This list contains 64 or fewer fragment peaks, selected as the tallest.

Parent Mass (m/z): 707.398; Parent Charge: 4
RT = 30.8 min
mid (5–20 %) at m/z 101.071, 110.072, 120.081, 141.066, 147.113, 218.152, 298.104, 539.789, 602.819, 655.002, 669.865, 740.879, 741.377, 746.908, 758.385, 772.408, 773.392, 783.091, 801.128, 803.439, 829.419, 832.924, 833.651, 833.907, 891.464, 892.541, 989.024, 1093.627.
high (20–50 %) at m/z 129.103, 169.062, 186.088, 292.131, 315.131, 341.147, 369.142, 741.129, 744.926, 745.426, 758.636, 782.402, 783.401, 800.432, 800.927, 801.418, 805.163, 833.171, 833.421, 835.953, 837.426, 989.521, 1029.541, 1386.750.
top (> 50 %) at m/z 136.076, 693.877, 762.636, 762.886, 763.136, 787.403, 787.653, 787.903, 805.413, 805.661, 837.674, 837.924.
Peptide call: ADHAQKIDKAIFPGIQGGPLMHVIAAK (prob. 90%)
Chemical formula: C128H208N36O34S
Calculated mass: 2825.5374 Da
Cleavages seen: 7 of 26
Source protein: Serine hydroxymethyltransferase (glyA, A0A8S0W6D0)
Residues: 244-270
Species: Acididesulfobacillus acetoxydans
Observed mass: 2825.563 Da
Order not fixed by the main ion series: A1-A10, I11-F12, P13-G14, G17-A25
Assigned peaks: 101.071 is imm Q, 110.072 is imm H, 120.081 is imm F, 129.103 is y1-H2O+, 147.113 is y1+, 169.062 is b2-H2O+, 218.152 is y2+, 539.789 is b10++, 669.865 is b12++, 744.926 is y15++, 745.426 is y15++ isotope, 746.908 is b14++, 803.439 is b15++, 989.521 is b9-H2O+, 1093.627 is y11+

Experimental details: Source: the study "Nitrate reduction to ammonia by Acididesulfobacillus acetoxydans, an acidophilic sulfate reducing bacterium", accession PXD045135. Sample: Acididesulfobacillus acetoxydans. Sample conditions: strain: DSM 29876; material: cells; medium: anoxic basal medium with glycerol and yeast extract; time: mid-exponential phase; treatment: sulfate as electron acceptor (20 mM sulfate). Proteins were subjected to digestion with trypsin. Setup: Orbitrap Exploris 480, HCD.